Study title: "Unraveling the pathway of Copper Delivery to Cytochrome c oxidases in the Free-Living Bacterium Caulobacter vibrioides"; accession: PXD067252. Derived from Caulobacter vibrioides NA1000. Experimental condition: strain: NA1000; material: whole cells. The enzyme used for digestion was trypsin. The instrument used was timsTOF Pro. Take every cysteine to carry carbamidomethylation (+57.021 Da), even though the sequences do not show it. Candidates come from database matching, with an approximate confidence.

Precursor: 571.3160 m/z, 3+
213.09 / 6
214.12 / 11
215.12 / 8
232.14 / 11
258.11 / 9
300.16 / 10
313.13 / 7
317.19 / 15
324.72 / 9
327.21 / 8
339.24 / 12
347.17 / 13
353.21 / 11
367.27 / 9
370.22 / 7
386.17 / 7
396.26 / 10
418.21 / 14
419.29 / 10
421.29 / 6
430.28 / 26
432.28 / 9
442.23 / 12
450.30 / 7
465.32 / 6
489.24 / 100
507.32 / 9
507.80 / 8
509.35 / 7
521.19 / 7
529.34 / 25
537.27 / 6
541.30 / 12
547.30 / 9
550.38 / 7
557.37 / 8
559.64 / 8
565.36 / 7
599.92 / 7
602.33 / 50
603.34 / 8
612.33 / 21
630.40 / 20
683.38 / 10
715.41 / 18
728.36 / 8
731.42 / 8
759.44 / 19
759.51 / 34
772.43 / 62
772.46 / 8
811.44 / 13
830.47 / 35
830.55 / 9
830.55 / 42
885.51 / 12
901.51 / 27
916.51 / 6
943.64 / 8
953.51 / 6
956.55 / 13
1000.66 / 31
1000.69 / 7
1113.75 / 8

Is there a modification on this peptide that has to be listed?
None to report.

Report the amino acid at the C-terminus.
Arginine, R.

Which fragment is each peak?
317.19 = y3 +AAR, 430.28 = y4 +L, 529.34 = y5 +V, 630.40 = y6 +T, 759.44 = y7 +E, 830.47 = y8 +A, 901.51 = y9 +A, 214.12 = b3 +AAA, 541.30 = b6 +VDL, 612.33 = b7 +A, 683.38 = b8 +A, 811.44 = b9 +Q, 953.51 = b11 +AA, 300.16 = internal DLA

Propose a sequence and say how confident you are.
{"AAAVDLAAQAAETVLAAR": "99%"}

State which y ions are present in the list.
y3, y4, y5, y6, y7, y8 and y9.